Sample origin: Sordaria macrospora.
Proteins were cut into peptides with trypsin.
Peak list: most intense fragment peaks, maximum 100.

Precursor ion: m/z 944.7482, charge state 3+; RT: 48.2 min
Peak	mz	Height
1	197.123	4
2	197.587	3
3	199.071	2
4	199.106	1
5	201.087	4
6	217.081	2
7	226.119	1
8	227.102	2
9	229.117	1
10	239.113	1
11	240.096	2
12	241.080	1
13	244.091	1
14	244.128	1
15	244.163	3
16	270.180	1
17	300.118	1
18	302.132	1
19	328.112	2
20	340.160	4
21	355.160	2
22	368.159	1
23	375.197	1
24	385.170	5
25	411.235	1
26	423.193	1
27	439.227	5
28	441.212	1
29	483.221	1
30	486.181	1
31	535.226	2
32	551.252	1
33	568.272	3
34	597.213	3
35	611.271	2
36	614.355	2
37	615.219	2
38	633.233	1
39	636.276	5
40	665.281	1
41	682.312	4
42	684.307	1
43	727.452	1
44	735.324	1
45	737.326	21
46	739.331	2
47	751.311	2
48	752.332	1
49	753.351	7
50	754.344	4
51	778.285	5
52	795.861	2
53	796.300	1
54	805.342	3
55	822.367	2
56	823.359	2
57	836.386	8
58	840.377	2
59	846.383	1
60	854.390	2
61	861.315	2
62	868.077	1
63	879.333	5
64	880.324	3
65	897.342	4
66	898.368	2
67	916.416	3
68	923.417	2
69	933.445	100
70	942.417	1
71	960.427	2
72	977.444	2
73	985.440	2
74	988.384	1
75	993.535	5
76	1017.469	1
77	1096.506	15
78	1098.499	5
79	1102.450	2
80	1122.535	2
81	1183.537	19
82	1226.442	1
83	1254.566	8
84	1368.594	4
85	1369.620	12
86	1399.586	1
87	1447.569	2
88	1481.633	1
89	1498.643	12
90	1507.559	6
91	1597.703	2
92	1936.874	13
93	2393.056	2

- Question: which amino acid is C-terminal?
  R = arginine.

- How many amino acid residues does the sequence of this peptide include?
  The peptide has 26 residues.

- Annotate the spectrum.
  b2-H2O 199.07; int TP 199.11; int AE 201.09; b2 217.08; int PGA 226.12; int VE 229.12; int EN 244.09; b3-H2O 328.11; int PGAN 340.16; y3 375.20; int PGANV 439.23; y4 535.23; int PGANVE 568.27; b6-H2O 615.22; b6 633.23; y5 636.28; y6 737.33; b7-H2O 778.29; b7 796.30; y7 836.39; b8-H2O 879.33; b8 897.34; y8-NH3 916.42; y8 933.45; y9 1096.51; y10 1183.54; y11 1254.57; y12 1368.59; b14-NH3 1447.57

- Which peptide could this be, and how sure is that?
  ESEEGTYTPGANVENASYPVTTC(cam)AER 99%